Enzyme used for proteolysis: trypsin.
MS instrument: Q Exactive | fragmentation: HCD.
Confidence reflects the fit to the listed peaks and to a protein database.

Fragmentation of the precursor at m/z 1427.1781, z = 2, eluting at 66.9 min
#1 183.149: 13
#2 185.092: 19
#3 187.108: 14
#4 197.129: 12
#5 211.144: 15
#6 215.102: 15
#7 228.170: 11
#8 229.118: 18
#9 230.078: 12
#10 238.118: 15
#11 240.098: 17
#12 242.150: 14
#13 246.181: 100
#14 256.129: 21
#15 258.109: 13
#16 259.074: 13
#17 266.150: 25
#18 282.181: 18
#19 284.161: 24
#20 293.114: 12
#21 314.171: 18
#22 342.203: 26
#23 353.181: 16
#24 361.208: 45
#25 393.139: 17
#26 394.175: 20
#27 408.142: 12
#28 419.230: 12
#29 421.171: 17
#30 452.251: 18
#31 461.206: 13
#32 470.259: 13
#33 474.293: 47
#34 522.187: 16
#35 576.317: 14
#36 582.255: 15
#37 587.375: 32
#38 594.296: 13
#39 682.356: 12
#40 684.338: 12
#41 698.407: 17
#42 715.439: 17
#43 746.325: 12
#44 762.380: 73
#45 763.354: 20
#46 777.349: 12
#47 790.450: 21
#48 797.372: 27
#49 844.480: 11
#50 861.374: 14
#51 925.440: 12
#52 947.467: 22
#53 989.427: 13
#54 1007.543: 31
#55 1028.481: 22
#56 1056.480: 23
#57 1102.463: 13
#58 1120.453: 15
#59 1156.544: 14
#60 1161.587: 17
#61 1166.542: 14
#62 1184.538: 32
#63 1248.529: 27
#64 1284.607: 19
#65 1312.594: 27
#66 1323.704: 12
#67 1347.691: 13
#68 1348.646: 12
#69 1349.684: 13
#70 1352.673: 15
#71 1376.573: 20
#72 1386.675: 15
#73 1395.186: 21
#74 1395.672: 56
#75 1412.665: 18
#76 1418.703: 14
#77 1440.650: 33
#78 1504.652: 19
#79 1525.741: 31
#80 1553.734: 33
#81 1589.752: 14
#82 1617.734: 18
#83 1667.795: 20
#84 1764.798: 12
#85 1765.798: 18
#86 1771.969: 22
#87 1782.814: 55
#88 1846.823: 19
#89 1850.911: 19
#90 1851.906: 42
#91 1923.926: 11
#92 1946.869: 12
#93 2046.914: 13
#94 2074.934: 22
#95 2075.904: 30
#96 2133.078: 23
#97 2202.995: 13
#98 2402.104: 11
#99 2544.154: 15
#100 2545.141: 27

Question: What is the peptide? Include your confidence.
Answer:
1. EM(+15.99)AEIRDQMQQQLNDYEQLLDVK, confident, 99%

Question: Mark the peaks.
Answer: 246.181 y2, 1782.814 b15-CH4SO, 474.293 y4, 361.208 y3, 1553.734 b13-CH4SO, 1440.650 b12-CH4SO, 1184.538 b10-CH4SO, 587.375 y5, 1007.543 y8, 1248.529 b10, 1312.594 b11-CH4SO, 2545.141 b21-CH4SO isotope, 797.372 b7-CH4SO, 342.203 int LLD, 1056.480 b9-CH4SO, 1376.573 b11, 1846.823 b15, 1504.652 b12, 314.171 int AEI, 1617.734 b13, 393.139 int NDY, 715.439 y6, 421.171 int YEQ, 698.407 y6-NH3, 2544.154 b21-CH4SO, 861.374 b7, 259.074 b2-H2O, 989.427 b8, 470.259 int QLLD, 1102.463 b9-H2O, 1349.684 y11, 461.206 int M(+15.99)AEI, 408.142 int DYE, 682.356 b6-CH4SO, 925.440 b8-CH4SO, 844.480 y7, 228.170 y2-H2O

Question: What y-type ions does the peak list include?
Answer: y2, y3, y4, y5, y6, y7, y8 and y11.

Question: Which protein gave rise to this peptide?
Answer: Lamin-B1 (LMNB1, P20700), residues 345 to 367.

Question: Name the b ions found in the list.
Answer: b7, b8, b10, b11, b12, b13 and b15.